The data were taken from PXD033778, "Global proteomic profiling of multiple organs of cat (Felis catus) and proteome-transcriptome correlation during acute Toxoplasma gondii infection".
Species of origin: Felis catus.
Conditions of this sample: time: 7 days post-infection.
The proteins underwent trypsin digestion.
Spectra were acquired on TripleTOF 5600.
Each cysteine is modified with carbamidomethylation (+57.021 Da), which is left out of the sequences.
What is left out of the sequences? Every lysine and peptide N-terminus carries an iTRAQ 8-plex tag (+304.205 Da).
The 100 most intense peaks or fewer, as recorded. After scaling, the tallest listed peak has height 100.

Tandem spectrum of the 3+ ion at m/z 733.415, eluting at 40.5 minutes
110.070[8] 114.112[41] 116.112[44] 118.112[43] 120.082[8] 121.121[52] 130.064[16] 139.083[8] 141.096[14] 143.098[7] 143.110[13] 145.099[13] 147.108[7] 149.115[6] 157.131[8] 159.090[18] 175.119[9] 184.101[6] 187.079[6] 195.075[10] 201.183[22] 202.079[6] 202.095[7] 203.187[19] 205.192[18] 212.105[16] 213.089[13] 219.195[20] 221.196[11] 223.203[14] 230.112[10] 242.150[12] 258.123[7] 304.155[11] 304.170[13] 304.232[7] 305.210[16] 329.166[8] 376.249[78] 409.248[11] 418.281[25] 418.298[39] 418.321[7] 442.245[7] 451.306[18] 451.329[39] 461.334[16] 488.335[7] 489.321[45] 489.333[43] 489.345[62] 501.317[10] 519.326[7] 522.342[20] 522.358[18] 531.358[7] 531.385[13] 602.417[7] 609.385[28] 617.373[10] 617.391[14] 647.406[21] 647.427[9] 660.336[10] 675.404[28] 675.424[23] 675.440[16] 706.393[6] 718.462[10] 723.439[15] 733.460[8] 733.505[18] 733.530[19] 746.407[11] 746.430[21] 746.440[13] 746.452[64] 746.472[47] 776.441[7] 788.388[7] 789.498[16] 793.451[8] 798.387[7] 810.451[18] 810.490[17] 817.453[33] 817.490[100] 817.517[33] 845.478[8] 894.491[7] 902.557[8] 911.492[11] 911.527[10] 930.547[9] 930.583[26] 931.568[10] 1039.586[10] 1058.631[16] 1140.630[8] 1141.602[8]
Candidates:
- AIWAALQTQTSNSAK, almost certain, 99%
Formula: C83[13C]14H160N26[15N]2O29 | Monoisotopic mass: 2197.2316 Da | Matched intensity: 41% | Bonds covered: 13 of 14 | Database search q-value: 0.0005 | Protein match: UDP-glucose glycoprotein glucosyltransferase 1 (UGGT1, A0ABI7YAP5) | Residues: 813-827 | Protein's organism: Felis catus | Neutral mass: 2197.223 Da
Ion assignments:
- tag reporter, 114.112
- tag reporter, 116.112
- tag reporter, 118.112
- tag reporter, 121.121
- immonium W, 159.090
- b1, 376.249
- internal IWAA, 442.245
- a2, 461.334
- b2, 489.333
- y2, 522.358
- y3, 609.385
- a3, 647.427
- b3, 675.404
- y4-NH3, 706.393
- a4, 718.462
- y4, 723.439
- b4, 746.452
- a5, 789.498
- y5-NH3, 793.451
- y5, 810.451
- b5, 817.490
- y6-NH3, 894.491
- y6, 911.527
- b6, 930.583
- y7, 1039.586
- b7, 1058.631
- y8, 1140.630